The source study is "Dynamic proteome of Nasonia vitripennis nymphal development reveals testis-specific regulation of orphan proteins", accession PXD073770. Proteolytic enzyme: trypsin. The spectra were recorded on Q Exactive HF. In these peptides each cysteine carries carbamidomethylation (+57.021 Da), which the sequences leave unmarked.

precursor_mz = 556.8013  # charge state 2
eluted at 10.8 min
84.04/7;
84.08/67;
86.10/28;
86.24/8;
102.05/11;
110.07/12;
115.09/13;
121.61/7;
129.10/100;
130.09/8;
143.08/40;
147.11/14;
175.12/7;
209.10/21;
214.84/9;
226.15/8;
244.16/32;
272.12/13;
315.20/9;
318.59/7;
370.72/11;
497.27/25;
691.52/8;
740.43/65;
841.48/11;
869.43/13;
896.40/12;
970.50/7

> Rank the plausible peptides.
AAETPKAEAPK
Probability correct: 99%
Next best: nothing close

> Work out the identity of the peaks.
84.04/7 [immonium E-H2O];
84.08/67 [immonium K-NH3];
86.10/28 [unknown];
86.24/8 [unknown];
102.05/11 [immonium E];
110.07/12 [unknown];
115.09/13 [a2];
121.61/7 [unknown];
129.10/100 [y1-H2O];
130.09/8 [y1-NH3];
143.08/40 [b2];
147.11/14 [y1];
175.12/7 [unknown];
209.10/21 [unknown];
214.84/9 [unknown];
226.15/8 [y2-H2O];
244.16/32 [y2];
272.12/13 [b3];
315.20/9 [y3];
318.59/7 [unknown];
370.72/11 [y7(2+)];
497.27/25 [y5-H2O];
691.52/8 [unknown];
740.43/65 [y7];
841.48/11 [y8];
869.43/13 [b9];
896.40/12 [unknown];
970.50/7 [y9]

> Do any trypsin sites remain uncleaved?
Missed after K6; count 1.

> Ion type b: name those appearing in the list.
b2, b3 and b9.